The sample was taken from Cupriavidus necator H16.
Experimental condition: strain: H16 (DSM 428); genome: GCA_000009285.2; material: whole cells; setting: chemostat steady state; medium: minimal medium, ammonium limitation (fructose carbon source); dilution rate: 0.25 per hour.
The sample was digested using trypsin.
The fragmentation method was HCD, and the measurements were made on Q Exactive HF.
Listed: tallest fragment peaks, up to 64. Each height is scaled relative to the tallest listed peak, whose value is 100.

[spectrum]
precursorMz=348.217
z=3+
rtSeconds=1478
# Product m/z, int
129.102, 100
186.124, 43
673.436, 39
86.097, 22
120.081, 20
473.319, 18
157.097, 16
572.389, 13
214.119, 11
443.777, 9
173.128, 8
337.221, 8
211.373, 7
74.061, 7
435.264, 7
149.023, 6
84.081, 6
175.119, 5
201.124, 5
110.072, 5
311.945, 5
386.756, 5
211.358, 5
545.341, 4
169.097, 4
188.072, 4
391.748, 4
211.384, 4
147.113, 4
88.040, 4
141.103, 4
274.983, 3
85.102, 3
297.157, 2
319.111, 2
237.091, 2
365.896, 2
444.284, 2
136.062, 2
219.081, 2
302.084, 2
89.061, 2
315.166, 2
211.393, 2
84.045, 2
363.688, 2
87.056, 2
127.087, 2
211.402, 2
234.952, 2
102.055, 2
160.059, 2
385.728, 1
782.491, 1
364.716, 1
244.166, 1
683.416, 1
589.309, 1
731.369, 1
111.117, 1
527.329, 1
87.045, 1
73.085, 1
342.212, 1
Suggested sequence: GVNVTVGLRK (near certain, 99%)
Mods: none
Molecular formula: C45H83N15O13
Calculated monoisotopic mass: 1041.6295 Da
Share of listed intensity explained: 72%
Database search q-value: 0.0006
Species: Cupriavidus necator
Termini: one end was not made by the enzyme
Annotated peaks: 74.06 y1^2 | 84.08 K-NH3 immonium | 86.10 L/I immonium | 87.06 N immonium | 129.10 a2 | 147.11 y1 | 157.10 b2 | 173.13 internal VT-CO | 186.12 internal VN-CO | 201.12 internal VT | 214.12 internal VN | 297.16 internal NVT-H2O | 315.17 internal NVT | 337.22 y6^2 | 342.21 parent-H2O^3 | 386.76 y7^2 | 435.26 y8-NH3^2 | 443.78 y8^2 | 473.32 y4 | 572.39 y5 | 673.44 y6